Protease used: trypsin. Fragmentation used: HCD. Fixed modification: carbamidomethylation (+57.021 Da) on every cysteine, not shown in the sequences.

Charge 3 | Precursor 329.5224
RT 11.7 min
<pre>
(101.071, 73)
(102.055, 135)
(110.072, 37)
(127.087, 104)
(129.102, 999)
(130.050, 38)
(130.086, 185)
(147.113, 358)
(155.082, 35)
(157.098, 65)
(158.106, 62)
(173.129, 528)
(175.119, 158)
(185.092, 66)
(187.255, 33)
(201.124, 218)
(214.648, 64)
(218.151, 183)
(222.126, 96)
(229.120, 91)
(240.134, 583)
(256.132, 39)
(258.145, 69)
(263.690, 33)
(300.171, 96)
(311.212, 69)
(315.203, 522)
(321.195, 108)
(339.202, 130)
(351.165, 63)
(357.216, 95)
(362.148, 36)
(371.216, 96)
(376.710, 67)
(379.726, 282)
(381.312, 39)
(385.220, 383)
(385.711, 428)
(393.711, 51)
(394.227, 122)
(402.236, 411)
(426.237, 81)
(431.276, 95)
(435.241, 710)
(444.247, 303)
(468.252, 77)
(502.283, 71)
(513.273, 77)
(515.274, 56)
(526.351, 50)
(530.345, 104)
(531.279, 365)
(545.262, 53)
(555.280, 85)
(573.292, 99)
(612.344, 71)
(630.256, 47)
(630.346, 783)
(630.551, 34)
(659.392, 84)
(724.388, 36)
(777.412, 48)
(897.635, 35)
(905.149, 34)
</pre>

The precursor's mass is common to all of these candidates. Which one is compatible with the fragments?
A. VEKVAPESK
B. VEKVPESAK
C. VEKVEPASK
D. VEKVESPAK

Select D (VEKVESPAK).

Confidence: 99%
Peak labels:
imm. E	102.055
y1-H2O+	129.102
y1-NH3+	130.086
y1+	147.113
SP-CO internal	157.098
y3++	158.106
SP internal	185.092
a2+	201.124
y2+	218.151
b2+	229.120
EK-H2O internal	240.134
SPA internal	256.132
EK internal	258.145
y3+	315.203
b3-H2O+	339.202
b3+	357.216
y7-NH3++	371.216
y7++	379.726
y4+	402.236
y8-H2O++	435.241
y8++	444.247
y5-H2O+	513.273
y5+	531.279
y6-H2O+	612.344
y6+	630.346